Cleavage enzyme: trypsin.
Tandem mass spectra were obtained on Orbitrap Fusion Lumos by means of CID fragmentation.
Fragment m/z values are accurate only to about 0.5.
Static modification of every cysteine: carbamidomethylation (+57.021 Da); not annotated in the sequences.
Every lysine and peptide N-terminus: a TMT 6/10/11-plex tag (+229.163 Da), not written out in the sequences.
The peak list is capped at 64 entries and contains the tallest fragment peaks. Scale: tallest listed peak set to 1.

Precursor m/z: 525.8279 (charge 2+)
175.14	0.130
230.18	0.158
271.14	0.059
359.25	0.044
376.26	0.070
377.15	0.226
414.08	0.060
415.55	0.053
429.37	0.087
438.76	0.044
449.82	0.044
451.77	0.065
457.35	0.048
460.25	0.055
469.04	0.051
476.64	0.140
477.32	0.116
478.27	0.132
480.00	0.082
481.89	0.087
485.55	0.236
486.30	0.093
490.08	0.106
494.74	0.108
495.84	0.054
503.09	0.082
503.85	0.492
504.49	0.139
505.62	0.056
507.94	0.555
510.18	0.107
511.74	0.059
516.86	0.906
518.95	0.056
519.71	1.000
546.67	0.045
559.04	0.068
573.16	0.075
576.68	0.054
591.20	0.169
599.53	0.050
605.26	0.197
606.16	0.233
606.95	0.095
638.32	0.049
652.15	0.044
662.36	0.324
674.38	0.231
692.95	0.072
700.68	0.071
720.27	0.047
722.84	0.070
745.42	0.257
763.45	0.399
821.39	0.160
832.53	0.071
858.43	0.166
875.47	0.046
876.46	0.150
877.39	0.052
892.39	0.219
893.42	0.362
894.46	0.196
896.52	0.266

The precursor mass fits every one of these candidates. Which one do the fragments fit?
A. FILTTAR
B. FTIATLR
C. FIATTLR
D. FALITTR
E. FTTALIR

Option B: FTIATLR. Tally of matched b and y ions: 5 for A, 11 for B, 7 for C, 5 for D and 7 for E.

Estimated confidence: 98%
Ions assigned: 175.14 [y1] | 271.14 [y2-NH3] | 377.15 [b1] | 478.27 [b2] | 516.86 [prec-H2O++] | 591.20 [b3] | 662.36 [b4] | 674.38 [y6] | 745.42 [b5-H2O] | 763.45 [b5] | 858.43 [b6-H2O] | 876.46 [b6] | 877.39 [b6 M+1]